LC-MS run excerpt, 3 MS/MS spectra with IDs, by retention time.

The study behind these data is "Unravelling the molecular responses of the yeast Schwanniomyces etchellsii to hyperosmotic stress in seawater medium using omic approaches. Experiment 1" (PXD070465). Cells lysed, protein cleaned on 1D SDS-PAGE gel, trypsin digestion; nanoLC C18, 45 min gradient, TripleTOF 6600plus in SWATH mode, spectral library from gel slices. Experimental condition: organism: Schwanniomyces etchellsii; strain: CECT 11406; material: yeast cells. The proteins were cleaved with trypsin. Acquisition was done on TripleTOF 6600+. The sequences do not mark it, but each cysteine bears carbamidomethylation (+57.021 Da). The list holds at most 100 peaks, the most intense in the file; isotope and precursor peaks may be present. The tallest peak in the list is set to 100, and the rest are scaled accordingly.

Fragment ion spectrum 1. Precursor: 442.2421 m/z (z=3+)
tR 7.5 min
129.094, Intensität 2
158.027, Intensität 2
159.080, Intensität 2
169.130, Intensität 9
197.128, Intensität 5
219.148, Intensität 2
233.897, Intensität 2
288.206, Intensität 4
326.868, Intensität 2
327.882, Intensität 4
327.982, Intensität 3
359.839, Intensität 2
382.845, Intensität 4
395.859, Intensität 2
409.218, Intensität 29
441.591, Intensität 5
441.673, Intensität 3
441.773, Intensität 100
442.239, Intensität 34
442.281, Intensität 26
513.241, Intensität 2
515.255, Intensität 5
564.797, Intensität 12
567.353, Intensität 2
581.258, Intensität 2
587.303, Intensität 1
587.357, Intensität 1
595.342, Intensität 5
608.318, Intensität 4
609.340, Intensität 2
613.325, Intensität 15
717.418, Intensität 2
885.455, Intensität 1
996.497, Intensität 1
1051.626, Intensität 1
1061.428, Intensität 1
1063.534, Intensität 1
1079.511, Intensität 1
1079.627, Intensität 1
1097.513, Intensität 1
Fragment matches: 169.130 -> a2, 197.128 -> b2, 409.218 -> y11 3+, 442.239 -> p 3+, 515.255 -> y9 2+, 564.797 -> y10 2+, 613.325 -> y11 2+
Hits:
  VPVGDQPKDIEK: 0.90
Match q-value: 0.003

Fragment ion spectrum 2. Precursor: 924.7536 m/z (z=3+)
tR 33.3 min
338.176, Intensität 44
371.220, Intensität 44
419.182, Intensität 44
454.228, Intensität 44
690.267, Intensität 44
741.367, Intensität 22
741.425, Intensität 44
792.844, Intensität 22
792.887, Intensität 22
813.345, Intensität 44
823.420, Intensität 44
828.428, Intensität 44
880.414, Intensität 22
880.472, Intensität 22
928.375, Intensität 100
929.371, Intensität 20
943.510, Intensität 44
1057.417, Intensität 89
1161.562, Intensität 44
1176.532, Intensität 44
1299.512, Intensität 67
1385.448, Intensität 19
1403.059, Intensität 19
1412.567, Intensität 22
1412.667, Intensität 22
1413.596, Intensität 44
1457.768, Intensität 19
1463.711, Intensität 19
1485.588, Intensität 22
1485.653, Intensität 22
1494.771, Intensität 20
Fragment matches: 338.176 -> y2, 371.220 -> b7 2+, 741.425 -> b7, 792.887 -> b15-H2O 2+, 813.345 -> y7, 928.375 -> y8, 929.371 -> y8 isotope, 1057.417 -> y9, 1161.562 -> b11, 1299.512 -> y11
Hits:
  DKIEAALSDAM(ox)QALEIEDSSADDYR: 0.90
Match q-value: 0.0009

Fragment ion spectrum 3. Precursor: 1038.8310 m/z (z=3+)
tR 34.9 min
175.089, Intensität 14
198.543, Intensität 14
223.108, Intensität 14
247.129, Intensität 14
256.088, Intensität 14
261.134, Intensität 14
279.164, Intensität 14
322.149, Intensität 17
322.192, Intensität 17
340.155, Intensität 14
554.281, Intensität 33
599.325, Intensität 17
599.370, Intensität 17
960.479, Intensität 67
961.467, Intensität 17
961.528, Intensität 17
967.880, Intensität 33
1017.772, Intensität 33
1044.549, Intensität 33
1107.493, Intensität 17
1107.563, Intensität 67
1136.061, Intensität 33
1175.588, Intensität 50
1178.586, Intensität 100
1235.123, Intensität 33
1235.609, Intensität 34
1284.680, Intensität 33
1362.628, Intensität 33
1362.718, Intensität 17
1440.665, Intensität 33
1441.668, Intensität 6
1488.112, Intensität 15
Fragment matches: 322.149 -> y2, 554.281 -> y9 2+, 960.479 -> y8, 961.467 -> y16-H2O 2+, 1107.563 -> y9, 1136.061 -> y19 2+, 1178.586 -> y10, 1235.123 -> y21 2+, 1440.665 -> y12, 1441.668 -> y12 isotope
Hits:
  VTGCEVPTPYAKELEDFAFPDVEVVM(ox)R: 0.90
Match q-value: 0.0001